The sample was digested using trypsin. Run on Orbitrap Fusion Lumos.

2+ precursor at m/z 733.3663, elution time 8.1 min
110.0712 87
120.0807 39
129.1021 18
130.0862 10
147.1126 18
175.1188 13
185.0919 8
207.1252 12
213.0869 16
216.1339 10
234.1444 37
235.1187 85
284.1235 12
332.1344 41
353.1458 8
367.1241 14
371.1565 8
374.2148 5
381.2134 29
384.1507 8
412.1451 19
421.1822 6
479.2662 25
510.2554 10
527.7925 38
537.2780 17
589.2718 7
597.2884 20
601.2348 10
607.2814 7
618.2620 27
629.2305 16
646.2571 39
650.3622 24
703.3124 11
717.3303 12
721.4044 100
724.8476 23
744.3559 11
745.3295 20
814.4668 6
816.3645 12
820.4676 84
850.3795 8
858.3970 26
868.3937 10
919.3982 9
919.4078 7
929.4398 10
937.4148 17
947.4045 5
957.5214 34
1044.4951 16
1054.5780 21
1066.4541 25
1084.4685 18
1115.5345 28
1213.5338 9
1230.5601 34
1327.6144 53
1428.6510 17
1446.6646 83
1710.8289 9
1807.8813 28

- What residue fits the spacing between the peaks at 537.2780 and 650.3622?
  Gap: 113.0842 | Match: leucine or isoleucine (L/I) | Residue mass: 113.0841

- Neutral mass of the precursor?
  Multiplying (m/z − 1.00728) by 2 gives a neutral mass of 1464.718 Da.

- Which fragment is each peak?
  110.0712	imm(H)
175.1188	y1
374.2148	y3
384.1507	a4
412.1451	b4
479.2662	y8++
527.7925	y9++
537.2780	y4
618.2620	a6
629.2305	b6-NH3
646.2571	b6
650.3622	y5
717.3303	a7
721.4044	y6
724.8476	precursor-NH3++
745.3295	b7
816.3645	b8
820.4676	y7
929.4398	b9
957.5214	y8
1054.5780	y9

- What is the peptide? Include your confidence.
  1. [Gln->pyro-Glu]-QADNPHVALYQAR	99%

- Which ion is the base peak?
  The peak at m/z 721.4044 comes from y6, that is, the last 6 residues (ALYQAR), charge 1+.